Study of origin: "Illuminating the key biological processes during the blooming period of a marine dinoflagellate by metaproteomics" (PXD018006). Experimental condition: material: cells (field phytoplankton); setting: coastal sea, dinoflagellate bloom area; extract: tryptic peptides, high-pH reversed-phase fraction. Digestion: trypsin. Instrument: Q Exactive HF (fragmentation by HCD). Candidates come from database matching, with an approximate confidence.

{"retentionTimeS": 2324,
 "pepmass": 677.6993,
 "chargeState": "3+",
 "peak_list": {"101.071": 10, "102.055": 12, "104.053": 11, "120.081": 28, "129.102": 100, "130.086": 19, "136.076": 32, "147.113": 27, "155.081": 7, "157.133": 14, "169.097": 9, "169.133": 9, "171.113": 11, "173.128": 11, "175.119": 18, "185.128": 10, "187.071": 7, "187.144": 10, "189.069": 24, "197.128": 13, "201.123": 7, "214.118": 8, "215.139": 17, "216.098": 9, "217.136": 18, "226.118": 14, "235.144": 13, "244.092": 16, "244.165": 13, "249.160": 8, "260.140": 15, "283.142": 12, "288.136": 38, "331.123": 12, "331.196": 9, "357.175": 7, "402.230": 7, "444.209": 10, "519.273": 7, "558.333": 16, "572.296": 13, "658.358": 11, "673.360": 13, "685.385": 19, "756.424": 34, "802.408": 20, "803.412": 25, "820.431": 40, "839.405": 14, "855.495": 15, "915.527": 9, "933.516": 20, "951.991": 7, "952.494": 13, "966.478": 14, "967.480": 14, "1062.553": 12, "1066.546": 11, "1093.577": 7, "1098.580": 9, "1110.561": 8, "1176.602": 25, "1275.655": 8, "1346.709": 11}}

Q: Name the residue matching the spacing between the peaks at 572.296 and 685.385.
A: Gap of 113.089 observed, consistent with residue mass 113.084 for leucine or isoleucine (L/I).

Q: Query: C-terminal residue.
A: K = lysine.

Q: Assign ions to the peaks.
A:
imm(E)	102.055
imm(F)	120.081
y(1)-H2O	129.102
y(1)-NH3	130.086
y(1)	147.113
int(GGE)	244.092
int(SGGE)	331.123
int(NEL)	357.175
y(4)	402.230
y(5)	558.333
b(6)	572.296
y(6)	673.360
b(7)	685.385
b(8)	756.424
y(7)-H2O	802.408
y(7)-NH3	803.412
y(7)	820.431
b(9)	855.495
y(8)	933.516
y(18)(2+)	951.991
b(10)-NH3	952.494
y(9)	1062.553
b(11)	1098.580
y(10)	1176.602
y(11)	1275.655
y(12)	1346.709

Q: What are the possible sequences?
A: KSGGELLAVNELFDRGPTK (99%)

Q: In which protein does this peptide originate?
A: 60S ribosomal protein L18a (PCOR1329_LOCUS72037, A0ABN9X3V5, Prorocentrum cordatum), residues 63 to 81 (other genes whose proteins hold it: 5).